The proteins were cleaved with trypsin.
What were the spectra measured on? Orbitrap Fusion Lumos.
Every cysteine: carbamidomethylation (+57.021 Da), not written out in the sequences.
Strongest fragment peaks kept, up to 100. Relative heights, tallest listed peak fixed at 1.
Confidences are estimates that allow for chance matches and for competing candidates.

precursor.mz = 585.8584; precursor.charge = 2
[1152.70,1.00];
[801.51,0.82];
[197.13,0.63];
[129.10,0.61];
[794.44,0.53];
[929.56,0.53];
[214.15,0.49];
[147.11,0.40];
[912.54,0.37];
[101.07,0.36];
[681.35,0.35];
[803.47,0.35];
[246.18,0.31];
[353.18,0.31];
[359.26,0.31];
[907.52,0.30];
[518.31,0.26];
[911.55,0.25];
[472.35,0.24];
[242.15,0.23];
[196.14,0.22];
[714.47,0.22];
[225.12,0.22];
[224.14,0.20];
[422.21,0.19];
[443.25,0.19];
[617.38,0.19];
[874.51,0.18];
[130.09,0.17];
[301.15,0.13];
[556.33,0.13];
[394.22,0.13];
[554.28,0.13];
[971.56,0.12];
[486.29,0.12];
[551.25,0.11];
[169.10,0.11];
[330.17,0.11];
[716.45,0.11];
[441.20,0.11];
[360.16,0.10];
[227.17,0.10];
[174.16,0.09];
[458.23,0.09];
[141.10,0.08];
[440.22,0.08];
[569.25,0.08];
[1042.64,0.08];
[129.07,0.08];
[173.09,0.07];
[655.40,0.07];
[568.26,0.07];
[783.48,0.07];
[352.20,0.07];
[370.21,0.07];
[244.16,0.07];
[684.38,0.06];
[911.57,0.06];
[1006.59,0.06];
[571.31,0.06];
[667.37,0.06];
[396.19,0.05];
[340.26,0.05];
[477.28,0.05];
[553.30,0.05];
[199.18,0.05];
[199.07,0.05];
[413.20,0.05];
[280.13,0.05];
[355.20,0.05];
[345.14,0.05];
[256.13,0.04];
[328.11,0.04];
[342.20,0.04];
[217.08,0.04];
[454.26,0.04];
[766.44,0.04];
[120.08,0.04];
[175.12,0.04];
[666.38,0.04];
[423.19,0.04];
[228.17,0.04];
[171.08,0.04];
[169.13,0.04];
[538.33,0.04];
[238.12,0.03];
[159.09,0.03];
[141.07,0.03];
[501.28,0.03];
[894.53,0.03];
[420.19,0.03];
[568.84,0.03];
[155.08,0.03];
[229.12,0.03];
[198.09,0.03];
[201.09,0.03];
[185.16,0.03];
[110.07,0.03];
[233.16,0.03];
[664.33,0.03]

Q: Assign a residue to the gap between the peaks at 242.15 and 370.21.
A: Peak-to-peak difference 128.06; matches glutamine (Q), residue mass 128.06.

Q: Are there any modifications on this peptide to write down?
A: Nope.

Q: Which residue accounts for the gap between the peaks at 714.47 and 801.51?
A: The match is serine (S): gap 87.04, residue mass 87.03.

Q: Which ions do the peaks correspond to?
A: 147.11 [y1], 246.18 [y2], 359.26 [y3], 472.35 [y4], 714.47 [y6], 801.51 [y7], 929.56 [y8], 1042.64 [y9], 242.15 [b2], 370.21 [b3], 129.10 [y1-H2O], 130.09 [y1-NH3], 228.17 [y2-H2O], 911.55 [y8-H2O], 912.54 [y8-NH3], 224.14 [b2-H2O], 225.12 [b2-NH3], 352.20 [b3-H2O], 353.18 [b3-NH3], 440.22 [b4-NH3], 569.25 [b5-NH3], 681.35 [b6-H2O], 794.44 [b7-H2O], 907.52 [b8-H2O], 1006.59 [b9-H2O], 101.07 [a1], 214.15 [a2], 199.07 [SE-H2O internal], 199.18 [LL-CO internal], 217.08 [SE internal], 227.17 [LL internal], 330.17 [SEL internal], 340.26 [LLL internal], 345.14 [QSE internal], 443.25 [SELL internal], 458.23 [LQSE internal]

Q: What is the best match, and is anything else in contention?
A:
- QLQSELLLVK (almost certain)

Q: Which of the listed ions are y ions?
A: y1, y2, y3, y4, y6, y7, y8 and y9.

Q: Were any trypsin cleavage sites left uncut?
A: Missed cleavages: none.

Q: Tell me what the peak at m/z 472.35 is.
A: The signal at m/z 472.35 corresponds to y4, namely the last 4 residues (LLVK), charge 1+.